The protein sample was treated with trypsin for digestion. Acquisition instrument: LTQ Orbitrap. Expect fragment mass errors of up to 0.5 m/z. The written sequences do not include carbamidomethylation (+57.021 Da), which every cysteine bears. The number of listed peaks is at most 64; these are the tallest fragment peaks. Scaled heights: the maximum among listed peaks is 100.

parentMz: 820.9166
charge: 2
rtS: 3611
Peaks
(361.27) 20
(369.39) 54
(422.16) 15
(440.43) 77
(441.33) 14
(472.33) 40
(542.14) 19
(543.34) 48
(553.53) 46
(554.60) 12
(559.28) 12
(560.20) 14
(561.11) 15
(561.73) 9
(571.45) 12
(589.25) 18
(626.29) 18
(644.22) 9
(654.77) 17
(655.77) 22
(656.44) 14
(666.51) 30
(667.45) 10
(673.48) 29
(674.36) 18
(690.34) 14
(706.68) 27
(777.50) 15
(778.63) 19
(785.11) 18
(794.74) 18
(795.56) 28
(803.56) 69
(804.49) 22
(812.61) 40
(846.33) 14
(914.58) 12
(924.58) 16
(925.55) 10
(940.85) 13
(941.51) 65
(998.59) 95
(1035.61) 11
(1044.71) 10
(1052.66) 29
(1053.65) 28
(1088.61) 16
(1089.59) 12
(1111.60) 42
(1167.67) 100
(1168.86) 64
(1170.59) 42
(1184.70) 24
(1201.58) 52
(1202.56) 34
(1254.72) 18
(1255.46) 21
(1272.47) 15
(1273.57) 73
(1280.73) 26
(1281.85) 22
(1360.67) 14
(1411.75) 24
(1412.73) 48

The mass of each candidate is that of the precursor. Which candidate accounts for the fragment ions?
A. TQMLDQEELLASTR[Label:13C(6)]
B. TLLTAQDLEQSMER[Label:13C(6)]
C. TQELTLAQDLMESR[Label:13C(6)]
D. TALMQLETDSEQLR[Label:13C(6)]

Choice A, TQMLDQEELLASTR[Label:13C(6)]. Matched b and y ions: 17 for A, 4 for B, 3 for C and 1 for D.

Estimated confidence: 99%
Marked peaks:
b3 361.27
y3 369.39
y4 440.43
y4 iso1 441.33
y5 553.53
y5 iso1 554.60
b5 589.25
y6 666.51
y6 iso1 667.45
y12++ 706.68
y7-H2O 777.50
y7 795.56
b7 846.33
y8 924.58
y8 iso1 925.55
y9-NH3 1035.61
y9 1052.66
b9 1088.61
b9 iso1 1089.59
y10 1167.67
y10 iso1 1168.86
b10-NH3 1184.70
b10 1201.58
b10 iso1 1202.56
b11-H2O 1254.72
y11 1280.73
y11 iso1 1281.85
y12 1411.75